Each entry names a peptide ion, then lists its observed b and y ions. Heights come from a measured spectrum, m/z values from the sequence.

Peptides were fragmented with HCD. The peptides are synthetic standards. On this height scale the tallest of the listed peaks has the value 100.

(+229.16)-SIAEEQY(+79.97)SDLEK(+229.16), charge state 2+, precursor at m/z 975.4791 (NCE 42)
• 317.202 | 100% b1+
• 376.276 | 69% y1+
• 430.286 | 57% b2+
• 501.323 | 50% b3+
• 505.318 | 23% y2+
• 618.402 | 37% y3+
• 630.366 | 40% b4+
• 733.429 | 8% y4+
• 759.409 | 25% b5+
• 820.461 | 9% y5+
• 887.467 | 16% b6+
• 1130.497 | 3% b7+
• 1332.556 | 4% b9+

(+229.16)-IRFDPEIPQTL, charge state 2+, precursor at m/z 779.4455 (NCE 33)
• 132.102 | 3% y1+
• 233.150 | 15% y2+
• 343.254 | 4% b1+
• 361.208 | 5% y3+
• 429.755 | 1% b5++
• 458.261 | 98% y4+
• 494.277 | 34% b6++
• 499.355 | 3% b2+
• 550.819 | 44% b7++
• 571.345 | 7% y5+
• 599.345 | 27% b8++
• 646.424 | 1% b3+
• 663.374 | 51% b9++
• 700.388 | 4% y6+
• 713.898 | 28% b10++
• 761.451 | 100% b4+
• 797.440 | 14% y7+
• 987.546 | 61% b6+
• 1100.630 | 91% b7+
• 1215.637 | 1% y10+
• 1325.741 | 7% b9+

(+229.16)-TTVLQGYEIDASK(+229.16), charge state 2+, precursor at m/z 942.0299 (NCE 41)
• 331.218 | 52% b1+
• 376.276 | 33% y1+
• 432.266 | 100% b2+
• 463.308 | 27% y2+
• 531.334 | 78% b3+
• 534.345 | 61% y3+
• 644.418 | 40% b4+
• 649.372 | 21% y4+
• 762.456 | 12% y5+
• 772.477 | 22% b5+
• 829.498 | 16% b6+
• 891.498 | 6% y6+
• 992.561 | 7% b7+
• 1054.562 | 5% y7+
• 1111.583 | 10% y8+
• 1121.604 | 9% b8+
• 1239.642 | 2% y9+
• 1349.715 | 4% b10+
• 1352.726 | 3% y10+

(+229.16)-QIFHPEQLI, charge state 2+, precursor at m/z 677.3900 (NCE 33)
• 132.102 | 3% y1+
• 245.186 | 1% y2+
• 358.229 | 6% b1+
• 373.245 | 4% y3+
• 378.224 | 16% b4++
• 426.750 | 3% b5++
• 471.313 | 8% b2+
• 491.271 | 41% b6++
• 555.301 | 100% b7++
• 599.340 | 19% y5+
• 611.843 | 46% b8++
• 618.381 | 30% b3+
• 736.399 | 1% y6+
• 755.440 | 64% b4+
• 981.536 | 5% b6+

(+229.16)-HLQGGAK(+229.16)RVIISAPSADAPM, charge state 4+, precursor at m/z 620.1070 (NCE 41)
• 150.058 | 3% y1+
• 247.111 | 100% y2+
• 304.690 | 1% b3++
• 318.148 | 3% y3+
• 397.230 | 2% b6++
• 436.275 | 3% b8+++
• 469.298 | 2% b9+++
• 506.993 | 4% b10+++
• 544.687 | 4% b11+++
• 573.698 | 16% b12+++
• 597.377 | 22% b13+++
• 608.372 | 3% b3+
• 629.728 | 6% b14+++
• 658.739 | 13% b15+++
• 682.418 | 5% b16+++
• 703.443 | 2% b9++
• 720.760 | 53% b17+++
• 744.439 | 8% b18+++
• 759.985 | 3% b10++
• 793.452 | 2% b6+
• 860.043 | 6% b12++
• 895.562 | 5% b13++
• 987.604 | 2% b15++
• 1080.636 | 2% b17++

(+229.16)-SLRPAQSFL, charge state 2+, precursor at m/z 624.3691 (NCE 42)
• 132.102 | 36% y1+
• 279.170 | 79% y2+
• 317.202 | 100% b1+
• 342.224 | 11% b4++
• 377.742 | 39% b5++
• 430.286 | 93% b2+
• 441.772 | 54% b6++
• 485.288 | 54% b7++
• 558.822 | 25% b8++
• 586.387 | 21% b3+
• 662.351 | 29% y6+
• 683.440 | 4% b4+
• 754.477 | 18% b5+
• 818.452 | 11% y7+
• 882.536 | 7% b6+
• 931.536 | 25% y8+
• 969.568 | 11% b7+